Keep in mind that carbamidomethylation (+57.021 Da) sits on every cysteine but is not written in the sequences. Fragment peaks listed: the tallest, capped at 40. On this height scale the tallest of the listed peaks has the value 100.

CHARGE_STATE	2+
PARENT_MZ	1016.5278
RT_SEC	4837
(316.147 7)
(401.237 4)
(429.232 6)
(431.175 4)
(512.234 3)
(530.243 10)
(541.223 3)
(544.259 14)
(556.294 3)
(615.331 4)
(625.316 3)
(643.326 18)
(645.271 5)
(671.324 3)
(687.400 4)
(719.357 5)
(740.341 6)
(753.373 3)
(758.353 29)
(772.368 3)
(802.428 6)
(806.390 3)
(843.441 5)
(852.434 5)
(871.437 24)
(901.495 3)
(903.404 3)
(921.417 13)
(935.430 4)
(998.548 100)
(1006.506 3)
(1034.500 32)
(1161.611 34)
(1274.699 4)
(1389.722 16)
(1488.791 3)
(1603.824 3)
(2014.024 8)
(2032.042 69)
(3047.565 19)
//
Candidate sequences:
1. ISDIDVDLYPVDNDVIVK (confidence 99%)
Mods: none
Molecular formula: C91H146N20O32
Precursor mass error: -0.1 ppm
Explained intensity: 81%
Cleavages seen: 10 of 17
Order taken from the database: I1-D3, N13-K18
Assigned peaks: 316.147 (b3); 401.237 (a4); 429.232 (b4); 431.175 (int. SDID); 541.223 (int. PVDND); 544.259 (b5); 615.331 (a6); 625.316 (b6-H2O); 643.326 (b6); 687.400 (y6); 740.341 (b7-H2O); 758.353 (b7); 802.428 (y7); 843.441 (a8); 871.437 (b8); 901.495 (y8); 998.548 (y9); 1006.506 (a9); 1034.500 (b9); 1161.611 (y10); 1274.699 (y11); 1389.722 (y12); 1488.791 (y13); 1603.824 (y14); 2032.042 (precursor)

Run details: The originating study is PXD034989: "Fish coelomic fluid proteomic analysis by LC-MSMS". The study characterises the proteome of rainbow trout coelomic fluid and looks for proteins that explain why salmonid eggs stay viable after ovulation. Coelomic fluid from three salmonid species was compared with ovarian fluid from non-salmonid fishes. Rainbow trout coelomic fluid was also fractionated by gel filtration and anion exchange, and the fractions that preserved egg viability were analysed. Cleaved with trypsin. Tandem mass spectra were obtained on timsTOF Pro.